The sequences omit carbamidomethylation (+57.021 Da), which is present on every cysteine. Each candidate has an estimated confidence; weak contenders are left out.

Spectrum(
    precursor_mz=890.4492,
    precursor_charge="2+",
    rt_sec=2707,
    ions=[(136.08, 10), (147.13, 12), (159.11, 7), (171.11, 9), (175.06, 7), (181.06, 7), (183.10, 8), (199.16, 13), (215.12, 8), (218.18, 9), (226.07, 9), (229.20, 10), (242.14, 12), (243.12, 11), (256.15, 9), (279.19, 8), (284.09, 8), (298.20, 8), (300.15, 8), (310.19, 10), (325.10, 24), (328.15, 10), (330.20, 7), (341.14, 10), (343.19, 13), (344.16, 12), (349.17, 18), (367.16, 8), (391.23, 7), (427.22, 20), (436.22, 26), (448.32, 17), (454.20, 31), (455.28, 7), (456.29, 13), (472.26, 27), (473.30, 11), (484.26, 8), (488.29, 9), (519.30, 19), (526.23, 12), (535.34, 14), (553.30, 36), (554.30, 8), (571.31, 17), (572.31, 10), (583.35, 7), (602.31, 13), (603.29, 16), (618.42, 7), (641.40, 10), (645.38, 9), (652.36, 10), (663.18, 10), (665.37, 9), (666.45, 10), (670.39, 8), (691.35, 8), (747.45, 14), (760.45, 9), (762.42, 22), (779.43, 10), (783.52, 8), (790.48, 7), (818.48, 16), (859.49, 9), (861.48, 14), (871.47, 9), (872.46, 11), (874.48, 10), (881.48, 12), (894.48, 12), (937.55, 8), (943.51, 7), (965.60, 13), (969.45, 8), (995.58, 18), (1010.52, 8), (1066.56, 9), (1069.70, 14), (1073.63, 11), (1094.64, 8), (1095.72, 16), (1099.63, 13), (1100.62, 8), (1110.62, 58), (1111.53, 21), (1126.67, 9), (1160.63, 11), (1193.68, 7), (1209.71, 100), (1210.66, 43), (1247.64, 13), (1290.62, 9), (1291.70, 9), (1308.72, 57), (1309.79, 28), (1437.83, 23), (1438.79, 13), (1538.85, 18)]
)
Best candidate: SGPTEVVDTDLFAVMAK
Match probability: 0.99
Alternatives: none
Calculated monoisotopic mass: 1778.8761 Da
Precursor mass error: +4.4 ppm
Cleavages seen: 15 of 16
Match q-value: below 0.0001
Species: Nitrosopumilus maritimus
Neutral mass: 1778.884 Da
Order not fixed by the main ion series: S1-G2
Labelled peaks: y1 147.13; y2 218.18; b3 242.14; b4 343.19; y3 349.17; y4 448.32; b5-H2O 454.20; b5 472.26; b5 isotope 473.30; y5 519.30; b6-H2O 553.30; b6 571.31; b7-H2O 652.36; y6 666.45; b7 670.39; y7 779.43; y15 2+ 818.48; precursor-H2O 2+ 881.48; y8 894.48; y9 995.58; y10 1110.62; y10 isotope 1111.53; y11 1209.71; y11 isotope 1210.66; y12-NH3 1291.70; y12 1308.72; y12 isotope 1309.79; y13 1437.83; y13 isotope 1438.79; y14 1538.85

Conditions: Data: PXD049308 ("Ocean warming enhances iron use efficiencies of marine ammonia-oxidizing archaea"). Material from Nitrosopumilus maritimus SCM1 was analysed. Sample details: strain: SCM1; material: whole cells; medium: trace metal clean medium with 1 mM ammonia. Digestion enzyme: trypsin. Instrument = Orbitrap Fusion. The fragment scans are low resolution (about ±0.5 m/z).